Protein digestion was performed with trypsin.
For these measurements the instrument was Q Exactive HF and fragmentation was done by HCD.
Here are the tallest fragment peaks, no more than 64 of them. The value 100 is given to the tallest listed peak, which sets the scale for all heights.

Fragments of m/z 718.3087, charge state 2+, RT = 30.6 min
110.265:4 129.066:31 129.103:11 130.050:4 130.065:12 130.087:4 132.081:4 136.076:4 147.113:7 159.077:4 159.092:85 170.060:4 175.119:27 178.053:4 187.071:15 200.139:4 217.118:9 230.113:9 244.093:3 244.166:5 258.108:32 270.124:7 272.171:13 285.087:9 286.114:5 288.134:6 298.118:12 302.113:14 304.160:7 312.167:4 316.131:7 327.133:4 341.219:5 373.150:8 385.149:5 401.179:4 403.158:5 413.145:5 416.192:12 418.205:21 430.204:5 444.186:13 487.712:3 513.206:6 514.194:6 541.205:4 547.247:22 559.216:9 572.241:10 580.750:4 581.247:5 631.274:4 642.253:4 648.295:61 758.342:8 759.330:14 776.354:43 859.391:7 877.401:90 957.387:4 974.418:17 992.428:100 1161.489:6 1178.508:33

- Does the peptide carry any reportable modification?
  No modification to report.

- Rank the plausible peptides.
  AGEWDTQTENER
How sure: very strong, 99%

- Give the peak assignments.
  129.066 [b2] | 159.077 [GE-CO internal] | 159.092 [imm W] | 175.119 [y1] | 187.071 [GE internal] | 230.113 [a3] | 244.093 [EN internal] | 258.108 [b3] | 288.134 [EW-CO internal] | 298.118 [EW-H2O internal] | 302.113 [WD internal] | 304.160 [y2] | 316.131 [EW internal] | 373.150 [GEW internal] | 401.179 [y3-NH3] | 416.192 [a4] | 418.205 [y3] | 430.204 [y7-H2O^2] | 444.186 [b4] | 487.712 [y8-H2O^2] | 541.205 [b5-H2O] | 547.247 [y4] | 559.216 [b5] | 580.750 [y9-H2O^2] | 581.247 [y9-NH3^2] | 631.274 [y5-NH3] | 642.253 [b6-H2O] | 648.295 [y5] | 758.342 [y6-H2O] | 759.330 [y6-NH3] | 776.354 [y6] | 859.391 [y7-H2O] | 877.401 [y7] | 974.418 [y8-H2O] | 992.428 [y8] | 1161.489 [y9-NH3] | 1178.508 [y9]

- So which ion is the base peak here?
  m/z 992.428 is due to y8, that is, the last 8 residues (DTQTENER), charge 1+.

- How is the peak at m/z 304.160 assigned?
  The peak at m/z 304.160 comes from y2, that is, the last 2 residues (ER), charge 1+.

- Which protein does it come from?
  Phenoloxidase-activating factor 2 (GEV33_014637, A0A8J6GXX1), residues 245 to 256; number of other genes with the same peptide: 2.